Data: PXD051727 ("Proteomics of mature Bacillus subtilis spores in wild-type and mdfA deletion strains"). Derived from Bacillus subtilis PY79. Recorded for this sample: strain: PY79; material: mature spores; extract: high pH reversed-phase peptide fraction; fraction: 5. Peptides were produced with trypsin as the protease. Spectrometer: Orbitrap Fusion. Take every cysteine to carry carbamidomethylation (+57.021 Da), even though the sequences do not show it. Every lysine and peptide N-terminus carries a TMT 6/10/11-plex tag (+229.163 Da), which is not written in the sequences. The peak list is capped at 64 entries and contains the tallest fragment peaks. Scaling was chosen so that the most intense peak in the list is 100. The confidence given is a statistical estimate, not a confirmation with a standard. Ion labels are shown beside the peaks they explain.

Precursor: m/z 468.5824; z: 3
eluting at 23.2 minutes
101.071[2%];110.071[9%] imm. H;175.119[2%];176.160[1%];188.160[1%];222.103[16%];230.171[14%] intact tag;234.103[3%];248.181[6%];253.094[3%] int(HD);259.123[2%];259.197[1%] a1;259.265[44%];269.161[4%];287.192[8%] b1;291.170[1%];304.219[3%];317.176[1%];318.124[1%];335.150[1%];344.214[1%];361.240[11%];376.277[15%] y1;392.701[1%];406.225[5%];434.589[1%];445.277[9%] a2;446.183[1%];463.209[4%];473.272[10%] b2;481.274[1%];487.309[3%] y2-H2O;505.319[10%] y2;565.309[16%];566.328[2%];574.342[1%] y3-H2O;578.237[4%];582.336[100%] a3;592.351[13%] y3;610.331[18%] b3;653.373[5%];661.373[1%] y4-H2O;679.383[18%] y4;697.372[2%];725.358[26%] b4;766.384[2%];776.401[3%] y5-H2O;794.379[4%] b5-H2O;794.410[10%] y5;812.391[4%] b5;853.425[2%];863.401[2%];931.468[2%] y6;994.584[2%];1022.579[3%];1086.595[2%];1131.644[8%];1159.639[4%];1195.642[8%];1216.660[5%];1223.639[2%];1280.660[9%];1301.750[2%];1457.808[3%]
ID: GWHDSSEK
ID confidence: 0.99
Alternative assignments: none
PTMs: only the fixed ones | Molecular formula: C56[13C]8H96N14[15N]2O19 | Error: +0.5 ppm | Matched intensity: 59% | Backbone bonds with an ion: 7 of 7 | Protein: Alkyl hydroperoxide reductase C (ahpC, P80239) | Organism: Bacillus subtilis | Order not shown by the fragments: none